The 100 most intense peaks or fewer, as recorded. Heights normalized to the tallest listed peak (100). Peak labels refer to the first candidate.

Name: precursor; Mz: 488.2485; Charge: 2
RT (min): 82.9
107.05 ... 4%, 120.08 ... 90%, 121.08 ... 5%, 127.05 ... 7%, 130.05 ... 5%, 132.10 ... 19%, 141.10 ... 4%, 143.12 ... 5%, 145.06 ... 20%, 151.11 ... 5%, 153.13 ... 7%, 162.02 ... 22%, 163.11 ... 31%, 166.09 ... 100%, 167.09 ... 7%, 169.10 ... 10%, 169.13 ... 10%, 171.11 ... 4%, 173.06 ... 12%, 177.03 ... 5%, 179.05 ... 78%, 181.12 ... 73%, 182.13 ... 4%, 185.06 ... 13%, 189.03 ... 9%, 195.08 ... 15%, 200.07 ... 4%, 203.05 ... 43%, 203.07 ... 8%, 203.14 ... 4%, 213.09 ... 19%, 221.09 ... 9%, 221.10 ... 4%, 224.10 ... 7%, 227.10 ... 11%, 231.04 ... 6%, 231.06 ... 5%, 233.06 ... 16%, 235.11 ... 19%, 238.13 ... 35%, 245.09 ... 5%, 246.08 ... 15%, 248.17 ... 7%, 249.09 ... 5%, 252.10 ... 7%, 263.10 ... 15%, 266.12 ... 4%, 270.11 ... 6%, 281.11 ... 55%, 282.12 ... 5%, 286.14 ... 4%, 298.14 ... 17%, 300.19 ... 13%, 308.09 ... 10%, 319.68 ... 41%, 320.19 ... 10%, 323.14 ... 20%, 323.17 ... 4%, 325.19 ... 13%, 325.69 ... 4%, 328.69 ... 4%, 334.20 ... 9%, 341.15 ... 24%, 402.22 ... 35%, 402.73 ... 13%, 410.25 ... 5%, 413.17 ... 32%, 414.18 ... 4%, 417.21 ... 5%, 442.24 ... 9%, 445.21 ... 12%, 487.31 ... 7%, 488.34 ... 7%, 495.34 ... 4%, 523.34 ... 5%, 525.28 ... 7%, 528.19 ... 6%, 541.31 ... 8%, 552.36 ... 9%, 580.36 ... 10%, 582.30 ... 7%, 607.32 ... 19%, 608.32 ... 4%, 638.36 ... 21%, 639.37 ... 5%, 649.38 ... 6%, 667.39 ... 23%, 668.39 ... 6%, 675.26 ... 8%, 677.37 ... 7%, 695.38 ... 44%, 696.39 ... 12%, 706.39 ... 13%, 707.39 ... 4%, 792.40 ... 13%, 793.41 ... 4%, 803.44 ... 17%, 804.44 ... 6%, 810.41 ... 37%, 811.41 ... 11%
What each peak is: y(1) (166.09) | y(2) (281.11) | y(5) (607.32) | y(6) (706.39) | y(7) (803.44) | y(7)(2+) (402.22) | b(2) (173.06) | b(3) (270.11) | b(5) (525.28) | b(6) (582.30) | b(7) (695.38) | b(8) (810.41) | y(2)-H2O (263.10) | b(3)-H2O (252.10) | b(7)-H2O (677.37) | b(8)-H2O (792.40) | a(2) (145.06) | a(7) (667.39) | internal GID (286.14) | internal GPVR (410.25) | internal RGID (442.24) | internal PVRGI (523.34) | internal PVRGID (638.36) | immonium F (120.08) | immonium F iso1 (121.08) | y(1) iso1 (167.09) | y(2) iso1 (282.12) | y(7)(2+) iso1 (402.73) | y(5) iso1 (608.32) | internal PVRGID iso1 (639.37) | a(7) iso1 (668.39) | b(7) iso1 (696.39) | y(6) iso1 (707.39) | b(8)-H2O iso1 (793.41) | y(7) iso1 (804.44) | b(8) iso1 (811.41)
Likeliest peptide: DGPVRGIDF (high)
Modifications: none; Molecular formula: C43H66N12O14; Calculated monoisotopic mass: 974.4821 Da; Error: +0.3 ppm; Intensity explained: 44%; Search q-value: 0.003; Observed mass: 974.482 Da; Residues the ladder does not order: D1-G2

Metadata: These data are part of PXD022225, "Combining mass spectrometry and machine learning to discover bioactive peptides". Taxonomy: Mus musculus. Sample conditions: material: liver; strain: C57BL/KS; genotype: Lepr db/+; health: lean control; time: age 15 weeks. Digestion: none; peptides measured without protease treatment. Peptide fragmentation: HCD.